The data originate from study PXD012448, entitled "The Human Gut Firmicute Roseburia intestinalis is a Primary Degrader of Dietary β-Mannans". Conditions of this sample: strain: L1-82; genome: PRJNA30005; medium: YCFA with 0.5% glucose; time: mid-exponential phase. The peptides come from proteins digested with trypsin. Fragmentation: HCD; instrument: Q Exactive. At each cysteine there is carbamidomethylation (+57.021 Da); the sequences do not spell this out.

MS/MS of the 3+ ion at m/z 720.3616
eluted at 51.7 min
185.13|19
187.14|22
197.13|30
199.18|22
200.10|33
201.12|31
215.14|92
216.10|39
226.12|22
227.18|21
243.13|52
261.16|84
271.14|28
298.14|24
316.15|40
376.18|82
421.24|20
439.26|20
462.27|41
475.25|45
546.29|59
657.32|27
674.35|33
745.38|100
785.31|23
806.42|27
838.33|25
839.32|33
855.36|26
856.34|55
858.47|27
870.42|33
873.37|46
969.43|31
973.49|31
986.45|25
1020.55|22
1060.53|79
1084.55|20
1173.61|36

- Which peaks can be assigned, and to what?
  int(AI) at 185.13; int(IL-28) at 199.18; int(AQ) at 200.10; int(LS) at 201.12; b(2) at 216.10; int(IL) at 227.18; y(2) at 261.16; int(AQA) at 271.14; int(LSD-18) at 298.14; int(LSD) at 316.15; y(3) at 376.18; y(4) at 475.25; y(5) at 546.29; y(6)-17 at 657.32; y(6) at 674.35; y(7) at 745.38; b(8)-17 at 785.31; b(9)-18 at 855.36; b(9)-17 at 856.34; y(8) at 858.47; b(9) at 873.37; b(10)-17 at 969.43; y(9) at 973.49; b(10) at 986.45; y(10) at 1060.53; y(11) at 1173.61

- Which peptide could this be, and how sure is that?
  TNTENNGAAILSDIAQAVDNK (secure, 99%)

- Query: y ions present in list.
  y2, y3, y4, y5, y6, y7, y8, y9, y10 and y11.

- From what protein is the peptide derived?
  Glucokinase (ROSINTL182_06685, C7G9V5), residues 53 to 73; number of other genes with the same peptide: 1.

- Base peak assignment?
  m/z 745.38, ion y(7), the last 7 residues (AQAVDNK), charge 1+.

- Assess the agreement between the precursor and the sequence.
  Compared with the calculated m/z (720.3573), the error amounts to +5.9 ppm.